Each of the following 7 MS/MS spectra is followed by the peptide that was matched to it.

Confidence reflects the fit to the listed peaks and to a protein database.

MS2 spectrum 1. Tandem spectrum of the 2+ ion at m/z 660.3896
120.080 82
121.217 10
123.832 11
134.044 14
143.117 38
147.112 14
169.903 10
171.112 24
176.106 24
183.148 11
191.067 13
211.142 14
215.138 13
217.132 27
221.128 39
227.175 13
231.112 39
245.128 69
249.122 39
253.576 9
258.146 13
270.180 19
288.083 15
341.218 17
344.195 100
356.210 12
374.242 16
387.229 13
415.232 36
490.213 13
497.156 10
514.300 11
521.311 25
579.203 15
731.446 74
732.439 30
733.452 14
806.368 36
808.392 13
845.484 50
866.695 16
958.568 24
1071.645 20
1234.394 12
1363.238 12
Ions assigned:
m/z 120.080: immonium F
m/z 147.112: y1
m/z 183.148: internal PL-CO
m/z 211.142: internal PL
m/z 215.138: internal TL
m/z 221.128: a2
m/z 227.175: internal LL
m/z 231.112: b2-H2O
m/z 249.122: b2
m/z 258.146: y2-NH3
m/z 341.218: internal LLN
m/z 344.195: b3-H2O
m/z 374.242: y3
m/z 521.311: y4
m/z 731.446: y6
m/z 845.484: y7
m/z 958.568: y8
m/z 1071.645: y9
First choice: FTLLNPLFVQK 99%
Monoisotopic mass: 1318.7649 Da
Protein: DNA-directed RNA polymerase subunit (rpc-1, Q18566)
Neutral mass: 1318.765 Da
Stretches of unproven order: F1-T2, P6-L7, V9-Q10

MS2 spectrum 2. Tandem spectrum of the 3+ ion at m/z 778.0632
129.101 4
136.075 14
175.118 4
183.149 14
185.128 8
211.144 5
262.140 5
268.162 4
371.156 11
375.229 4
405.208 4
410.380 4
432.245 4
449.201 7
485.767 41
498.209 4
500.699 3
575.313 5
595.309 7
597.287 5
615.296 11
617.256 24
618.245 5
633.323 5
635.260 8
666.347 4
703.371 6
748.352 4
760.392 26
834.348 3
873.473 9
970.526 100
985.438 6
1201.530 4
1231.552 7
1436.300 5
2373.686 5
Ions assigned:
m/z 136.075: immonium Y
m/z 175.118: y1
m/z 183.149: internal IP-CO
m/z 185.128: b2
m/z 211.144: internal IP
m/z 268.162: internal PLG
m/z 371.156: internal PTGD
m/z 375.229: y3
m/z 485.767: y9(2+)
m/z 575.313: y5
m/z 597.287: b6-H2O
m/z 615.296: b6
m/z 635.260: internal PTGDYT
m/z 703.371: y6
m/z 760.392: y7
m/z 873.473: y8
m/z 970.526: y9
m/z 985.438: b10
m/z 1231.552: b12-H2O
First choice: LASEDVPTGDYTIPLGQAETVR 90%
Monoisotopic mass: 2331.1594 Da
Protein: 2-oxoisovalerate dehydrogenase subunit beta, mitochondrial (bckd-1b, Q93619)
Neutral mass: 2331.168 Da
Stretches of unproven order: L1-A2, S3-V6, P7-D10, Y11-I13, A18-E19, T20-V21

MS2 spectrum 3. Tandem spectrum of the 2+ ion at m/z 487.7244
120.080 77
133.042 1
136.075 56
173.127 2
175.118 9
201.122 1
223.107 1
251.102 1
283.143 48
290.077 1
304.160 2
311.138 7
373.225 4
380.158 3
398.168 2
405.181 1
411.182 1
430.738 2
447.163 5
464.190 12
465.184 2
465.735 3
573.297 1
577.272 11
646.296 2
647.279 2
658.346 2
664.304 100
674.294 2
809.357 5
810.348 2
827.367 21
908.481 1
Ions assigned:
m/z 120.080: immonium F
m/z 133.042: immonium C(cam)
m/z 136.075: immonium Y
m/z 173.127: internal SI-CO
m/z 175.118: y1
m/z 201.122: internal SI
m/z 223.107: internal YS-CO
m/z 251.102: internal YS
m/z 283.143: a2
m/z 290.077: internal C(cam)E
m/z 304.160: y2
m/z 311.138: b2
m/z 380.158: b3-H2O
m/z 398.168: b3
m/z 405.181: y6-H2O(2+)
m/z 447.163: y3-NH3
m/z 464.190: y3
m/z 577.272: y4
m/z 646.296: y5-H2O
m/z 647.279: y5-NH3
m/z 664.304: y5
m/z 809.357: y6-H2O
m/z 810.348: y6-NH3
m/z 827.367: y6
First choice: FYSIC(cam)ER 99%
Monoisotopic mass: 973.4328 Da
Neutral mass: 973.434 Da
Stretches of unproven order: none

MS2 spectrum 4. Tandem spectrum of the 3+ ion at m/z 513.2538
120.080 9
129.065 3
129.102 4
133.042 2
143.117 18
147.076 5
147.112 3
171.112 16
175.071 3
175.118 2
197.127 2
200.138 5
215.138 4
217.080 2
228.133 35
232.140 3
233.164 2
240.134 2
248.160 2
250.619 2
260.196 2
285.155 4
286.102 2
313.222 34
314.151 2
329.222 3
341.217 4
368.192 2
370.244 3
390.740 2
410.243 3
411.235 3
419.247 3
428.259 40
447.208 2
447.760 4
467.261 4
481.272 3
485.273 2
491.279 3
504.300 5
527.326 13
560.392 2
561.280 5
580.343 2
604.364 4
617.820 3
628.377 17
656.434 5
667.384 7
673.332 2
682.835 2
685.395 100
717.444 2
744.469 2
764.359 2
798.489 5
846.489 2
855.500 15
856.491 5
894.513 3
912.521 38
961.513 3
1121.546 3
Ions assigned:
m/z 129.102: y1-H2O
m/z 133.042: immonium C(cam)
m/z 147.076: a2
m/z 147.112: y1
m/z 175.071: b2
m/z 248.160: y2
m/z 286.102: b3-H2O
m/z 491.279: y4
m/z 561.280: y9(2+)
m/z 604.364: y5
m/z 617.820: y10(2+)
m/z 673.332: y11-H2O(2+)
m/z 717.444: y6
m/z 846.489: y7
m/z 961.513: y8
m/z 1121.546: y9
First choice: SSEIC(cam)DELLDKTK 90%
Monoisotopic mass: 1536.7341 Da
Protein: DnaJ homolog subfamily C member 10 (dnj-27, Q9XWE1)
Neutral mass: 1536.740 Da
Stretches of unproven order: D10-K11

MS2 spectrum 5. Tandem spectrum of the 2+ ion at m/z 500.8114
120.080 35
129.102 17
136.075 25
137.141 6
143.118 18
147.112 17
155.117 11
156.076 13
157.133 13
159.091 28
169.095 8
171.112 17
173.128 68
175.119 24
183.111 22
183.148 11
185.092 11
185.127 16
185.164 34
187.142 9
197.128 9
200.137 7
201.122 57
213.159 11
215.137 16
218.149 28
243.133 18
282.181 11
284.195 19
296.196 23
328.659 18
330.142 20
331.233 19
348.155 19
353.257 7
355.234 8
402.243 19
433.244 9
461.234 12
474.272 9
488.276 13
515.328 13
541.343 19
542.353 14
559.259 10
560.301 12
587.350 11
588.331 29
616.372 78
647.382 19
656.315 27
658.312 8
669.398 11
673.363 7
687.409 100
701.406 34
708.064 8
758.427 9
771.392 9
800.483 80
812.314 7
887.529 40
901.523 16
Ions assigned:
m/z 157.133: internal IA-CO
m/z 173.128: a2
m/z 175.119: y1
m/z 183.111: b2-H2O
m/z 185.127: internal IA
m/z 187.142: internal TL-CO
m/z 197.128: internal TL-H2O
m/z 201.122: b2
m/z 215.137: internal TL
m/z 296.196: b3-H2O
m/z 402.243: y3
m/z 515.328: y4
m/z 616.372: y5
m/z 669.398: y6-H2O
m/z 687.409: y6
m/z 800.483: y7
m/z 887.529: y8
First choice: LSIATLLNR 99%
Monoisotopic mass: 999.6077 Da
Protein: TPR_REGION domain-containing protein (ttc-17, Q22554)
Neutral mass: 999.608 Da
Stretches of unproven order: L7-N8

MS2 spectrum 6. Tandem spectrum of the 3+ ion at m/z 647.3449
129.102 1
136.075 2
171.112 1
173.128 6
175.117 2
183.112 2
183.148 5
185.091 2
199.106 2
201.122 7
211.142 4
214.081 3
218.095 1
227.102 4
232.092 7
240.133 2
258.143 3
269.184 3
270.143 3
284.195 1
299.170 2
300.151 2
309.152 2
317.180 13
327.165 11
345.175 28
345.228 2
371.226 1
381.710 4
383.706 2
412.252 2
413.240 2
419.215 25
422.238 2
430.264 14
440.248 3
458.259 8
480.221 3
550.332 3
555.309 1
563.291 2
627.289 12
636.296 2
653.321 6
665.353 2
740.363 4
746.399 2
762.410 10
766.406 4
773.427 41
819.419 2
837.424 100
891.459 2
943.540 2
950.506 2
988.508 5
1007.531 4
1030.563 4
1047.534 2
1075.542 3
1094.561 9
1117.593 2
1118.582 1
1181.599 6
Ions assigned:
m/z 136.075: immonium Y
m/z 175.117: y1
m/z 183.148: a2
m/z 211.142: b2
m/z 381.710: y6(2+)
m/z 550.332: y4
m/z 636.296: b6-NH3
m/z 653.321: b6
m/z 665.353: y5
m/z 762.410: y6
m/z 766.406: b7
m/z 891.459: y7
m/z 988.508: y8
m/z 1075.542: y9
First choice: LPADQQLVSPEPDVYIR 90%
Monoisotopic mass: 1939.0051 Da
Protein: Protein phosphatase ppm-1.A (ppm-1.A, Q19775)
Neutral mass: 1939.013 Da
Stretches of unproven order: L1-P2, A3-Q6, V14-I16

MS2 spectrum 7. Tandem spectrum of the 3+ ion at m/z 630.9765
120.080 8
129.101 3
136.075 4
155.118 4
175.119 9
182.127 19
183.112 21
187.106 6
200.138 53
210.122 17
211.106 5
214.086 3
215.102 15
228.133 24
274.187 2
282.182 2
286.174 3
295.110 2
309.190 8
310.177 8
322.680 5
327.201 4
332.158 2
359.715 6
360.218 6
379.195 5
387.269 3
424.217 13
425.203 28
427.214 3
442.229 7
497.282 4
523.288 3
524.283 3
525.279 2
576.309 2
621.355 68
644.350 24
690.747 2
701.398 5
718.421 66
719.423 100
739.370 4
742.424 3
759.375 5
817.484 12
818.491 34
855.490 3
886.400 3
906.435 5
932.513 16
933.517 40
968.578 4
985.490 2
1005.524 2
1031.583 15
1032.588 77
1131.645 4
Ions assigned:
m/z 120.080: immonium F
m/z 136.075: immonium Y
m/z 175.119: y1
m/z 322.680: y5(2+)
m/z 576.309: b5
m/z 644.350: y5
m/z 739.370: b6
m/z 759.375: y6
m/z 886.400: b7
m/z 906.435: y7
m/z 985.490: b8
m/z 1005.524: y8
First choice: KVFSNYM(ox)VFDPSVWR 90%
Monoisotopic mass: 1889.9134 Da
Protein: Helicase ATP-binding domain-containing protein (drh-3, Q93413)
Neutral mass: 1889.908 Da
Stretches of unproven order: K1-N5, P11-W14

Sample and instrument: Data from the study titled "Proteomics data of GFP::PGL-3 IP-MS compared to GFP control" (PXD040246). The biological material was derived from Caenorhabditis elegans. Experimental condition: material: embryos; treatment: heat stress (26 °C); extract: GFP-Trap immunoprecipitation. Cleavage enzyme: trypsin. The measurements used Orbitrap Exploris 480 as the mass spectrometer and HCD for fragmentation.